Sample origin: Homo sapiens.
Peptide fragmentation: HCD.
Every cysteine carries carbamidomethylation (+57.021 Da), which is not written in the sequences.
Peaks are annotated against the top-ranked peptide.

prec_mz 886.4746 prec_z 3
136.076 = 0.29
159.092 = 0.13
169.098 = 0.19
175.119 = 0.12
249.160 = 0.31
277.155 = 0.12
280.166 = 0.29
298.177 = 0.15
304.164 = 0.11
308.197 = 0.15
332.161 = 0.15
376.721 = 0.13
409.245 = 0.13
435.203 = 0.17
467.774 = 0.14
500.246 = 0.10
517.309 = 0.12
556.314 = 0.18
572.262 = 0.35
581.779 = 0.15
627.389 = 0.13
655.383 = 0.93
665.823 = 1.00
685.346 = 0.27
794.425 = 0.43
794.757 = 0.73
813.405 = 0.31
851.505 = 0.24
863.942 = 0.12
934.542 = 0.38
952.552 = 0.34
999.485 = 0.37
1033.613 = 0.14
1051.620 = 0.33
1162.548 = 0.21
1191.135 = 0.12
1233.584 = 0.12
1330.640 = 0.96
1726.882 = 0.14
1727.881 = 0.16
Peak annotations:
m/z 175.119: y1
m/z 304.164: y2
m/z 435.203: y3
m/z 572.262: y4
m/z 685.346: y5
m/z 813.405: y6
m/z 999.485: y7
m/z 500.246: y7(2+)
m/z 1162.548: y8
m/z 581.779: y8(2+)
m/z 1233.584: y9
m/z 1330.640: y10
m/z 665.823: y10(2+)
m/z 1726.882: y14
m/z 863.942: y14(2+)
m/z 1191.135: y20(2+)
m/z 794.425: y20(3+)
m/z 277.155: b2
m/z 249.160: a2
m/z 169.098: internal PA
m/z 280.166: internal PVT-H2O
m/z 298.177: internal PVT
m/z 308.197: internal IPP
m/z 332.161: internal PAY
m/z 409.245: internal PPLT
m/z 556.314: internal PPLTF
m/z 655.383: internal PPLTFV
m/z 136.076: imm(Y)
m/z 159.092: imm(W)
m/z 794.757: y20(3+) 13C
m/z 1727.881: y14 13C
Candidate: YIPPLTFVPVTVPAYWQIHMER (confidence 99%)
Elemental formula: C129H189N29O30S; Mass error: +5.4 ppm; Matched intensity: 82%; Bonds covered: 12 of 21